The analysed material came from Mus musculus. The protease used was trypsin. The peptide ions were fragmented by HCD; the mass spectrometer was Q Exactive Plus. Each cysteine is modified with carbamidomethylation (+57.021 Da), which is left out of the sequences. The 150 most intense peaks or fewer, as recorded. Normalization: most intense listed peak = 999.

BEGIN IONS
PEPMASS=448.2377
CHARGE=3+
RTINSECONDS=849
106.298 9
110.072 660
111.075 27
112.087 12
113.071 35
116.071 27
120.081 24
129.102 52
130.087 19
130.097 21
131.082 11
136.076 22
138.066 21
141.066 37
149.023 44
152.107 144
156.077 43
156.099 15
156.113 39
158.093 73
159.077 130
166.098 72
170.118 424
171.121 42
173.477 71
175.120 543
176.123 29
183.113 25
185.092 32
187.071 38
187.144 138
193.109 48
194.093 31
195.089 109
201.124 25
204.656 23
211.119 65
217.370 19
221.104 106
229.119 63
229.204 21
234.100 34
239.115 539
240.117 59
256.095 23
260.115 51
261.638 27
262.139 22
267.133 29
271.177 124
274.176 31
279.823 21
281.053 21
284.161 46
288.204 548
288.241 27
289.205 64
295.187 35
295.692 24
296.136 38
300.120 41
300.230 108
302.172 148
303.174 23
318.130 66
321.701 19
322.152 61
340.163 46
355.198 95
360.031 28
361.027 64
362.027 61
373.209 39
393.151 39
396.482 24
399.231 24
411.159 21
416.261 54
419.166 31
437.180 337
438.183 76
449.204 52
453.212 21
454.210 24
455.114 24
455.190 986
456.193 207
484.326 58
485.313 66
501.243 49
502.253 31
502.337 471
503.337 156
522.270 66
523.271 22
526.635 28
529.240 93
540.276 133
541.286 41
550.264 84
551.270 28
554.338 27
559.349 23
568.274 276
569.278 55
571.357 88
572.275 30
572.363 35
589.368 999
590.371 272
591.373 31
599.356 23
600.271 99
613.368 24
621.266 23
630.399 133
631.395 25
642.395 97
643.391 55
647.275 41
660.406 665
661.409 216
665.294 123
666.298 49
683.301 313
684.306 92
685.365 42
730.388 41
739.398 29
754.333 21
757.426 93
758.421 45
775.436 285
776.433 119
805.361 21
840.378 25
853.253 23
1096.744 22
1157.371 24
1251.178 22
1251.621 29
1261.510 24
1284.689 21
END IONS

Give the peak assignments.
175.120 y1, 288.204 y2, 502.337 y3, 589.368 y4, 295.187 y4^2, 660.406 y5, 775.436 y6, 239.115 b2, 340.163 b3, 455.190 b4, 568.274 b5, 683.301 b6, 754.333 b7, 158.093 y1-NH3, 271.177 y2-NH3, 484.326 y3-H2O, 485.313 y3-NH3, 571.357 y4-H2O, 642.395 y5-H2O, 321.701 y5-H2O^2, 757.426 y6-H2O, 221.104 b2-H2O, 322.152 b3-H2O, 437.180 b4-H2O, 550.264 b5-H2O, 665.294 b6-H2O, 211.119 a2, 540.276 a5, 131.082 internal AS-CO, 141.066 internal AS-H2O, 159.077 internal AS, 187.071 internal DA, 201.124 internal DL-CO, 229.119 internal DL, 274.176 internal SK[+86.0368]-CO, 284.161 internal SK[+86.0368]-H2O, 300.120 internal TTD-H2O, 302.172 internal SK[+86.0368], 318.130 internal TTD, 355.198 internal ASK[+86.0368]-H2O, 373.209 internal ASK[+86.0368], 110.072 Imm-H, 112.087 Imm-R-NH3, 111.075 Imm-H iso1, 176.123 y1 iso1, 240.117 b2 iso1, 289.205 y2 iso1, 295.692 y4^2 iso1, 303.174 internal SK[+86.0368] iso1, 438.183 b4-H2O iso1, 456.193 b4 iso1, 503.337 y3 iso1, 551.270 b5-H2O iso1, 569.278 b5 iso1, 572.363 y4-H2O iso1, 590.371 y4 iso1, 591.373 y4 iso2, 661.409 y5 iso1, 666.298 b6-H2O iso1, 684.306 b6 iso1, 776.433 y6 iso1

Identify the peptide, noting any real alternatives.
HTTDLDASK[+86.0368]IR, probability 90%

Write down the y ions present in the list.
y1, y2, y3, y4, y5 and y6.

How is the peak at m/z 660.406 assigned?
The signal at m/z 660.406 corresponds to y5, namely the last 5 residues (ASKIR), charge 1+.

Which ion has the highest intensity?
The peak at m/z 589.368 is y4: the last 4 residues (SKIR), charge 1+.